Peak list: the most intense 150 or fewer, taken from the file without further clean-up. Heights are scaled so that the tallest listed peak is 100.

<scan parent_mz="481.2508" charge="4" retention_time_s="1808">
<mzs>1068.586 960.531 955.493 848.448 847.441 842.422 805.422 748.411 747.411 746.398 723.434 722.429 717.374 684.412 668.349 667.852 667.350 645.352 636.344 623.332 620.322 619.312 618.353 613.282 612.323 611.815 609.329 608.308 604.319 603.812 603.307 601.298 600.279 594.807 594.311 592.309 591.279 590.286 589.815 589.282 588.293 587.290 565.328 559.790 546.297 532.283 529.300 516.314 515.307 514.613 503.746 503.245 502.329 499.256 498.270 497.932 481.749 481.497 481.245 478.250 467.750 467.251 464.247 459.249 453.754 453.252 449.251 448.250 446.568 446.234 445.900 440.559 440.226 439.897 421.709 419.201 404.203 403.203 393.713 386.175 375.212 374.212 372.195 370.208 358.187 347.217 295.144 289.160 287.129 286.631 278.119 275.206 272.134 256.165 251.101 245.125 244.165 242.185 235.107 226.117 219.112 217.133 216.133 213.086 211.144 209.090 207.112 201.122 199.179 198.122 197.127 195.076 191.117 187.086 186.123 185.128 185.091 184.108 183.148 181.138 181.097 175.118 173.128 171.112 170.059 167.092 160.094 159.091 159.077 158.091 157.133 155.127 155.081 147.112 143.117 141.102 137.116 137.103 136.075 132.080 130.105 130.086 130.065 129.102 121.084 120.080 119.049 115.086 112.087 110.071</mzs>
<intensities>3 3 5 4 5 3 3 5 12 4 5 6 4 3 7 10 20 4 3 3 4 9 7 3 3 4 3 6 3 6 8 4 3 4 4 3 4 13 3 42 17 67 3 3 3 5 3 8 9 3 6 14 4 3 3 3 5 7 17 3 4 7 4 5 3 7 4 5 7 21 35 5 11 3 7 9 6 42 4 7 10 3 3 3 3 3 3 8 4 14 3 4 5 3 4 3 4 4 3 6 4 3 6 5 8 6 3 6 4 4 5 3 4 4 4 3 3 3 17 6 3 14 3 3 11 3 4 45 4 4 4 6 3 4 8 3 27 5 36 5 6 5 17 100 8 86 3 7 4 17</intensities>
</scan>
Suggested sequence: FARPDFRDISKWNNR (confident)
Calculated monoisotopic mass: 1920.9707 Da
Backbone bonds with an ion: 12 of 14
Protein: PRA1 family protein 3 (ARL6IP5, O75915)
Position in protein: 21-35
Taxon: Homo sapiens
Assignments:
- 175.118: y1 +R
- 289.160: y2 +N
- 403.203: y3 +N
- 589.282: y4 +W
- 295.144: y4²⁺
- 717.374: y5 +K
- 459.249: y7²⁺ +IS
- 594.807: y9²⁺ +RD
- 445.900: y10³⁺ +F
- 592.309: y14³⁺
- 219.112: b2 +FA
- 375.212: b3 +R
- 587.290: b5 +PD
- 503.245: b8²⁺ +FRD
- 559.790: b9²⁺ +I
- 603.307: b10²⁺ +S
- 667.350: b11²⁺ +K
- 158.091: y1-NH3
- 272.134: y2-NH3
- 386.175: y3-NH3
- 286.631: y4-NH3²⁺
- 358.187: b3-NH3
- 191.117: a2
- 347.217: a3
- 481.245: p⁴⁺
- 173.128: internal IS-CO
- 185.091: internal PD-CO
- 198.122: internal SK-H2O
- 201.122: internal IS
- 213.086: internal PD
- 216.133: internal SK
- 419.201: internal DFR
- 440.226: internal ARPD
- 532.283: internal FRDI
- 112.087: immonium R-NH3
- 120.080: immonium F
- 159.091: immonium W
- 121.084: immonium F iso1
- 160.094: immonium W iso1
- 404.203: y3 iso1
- 446.234: y10³⁺ iso1
- 446.568: y10³⁺ iso2
- 481.497: p⁴⁺ iso1
- 481.749: p⁴⁺ iso2
- 503.746: b8²⁺ iso1
- 588.293: b5 iso1
- 590.286: y4 iso1
- 603.812: b10²⁺ iso1
- 604.319: b10²⁺ iso2
- 667.852: b11²⁺ iso1
- 668.349: b11²⁺ iso2

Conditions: Organism(s): Homo sapiens. Conditions of this sample: material: primary proximal tubular epithelial cells; method: SILAC spike-in (heavy reference), Q Exactive. Fragmentation | HCD.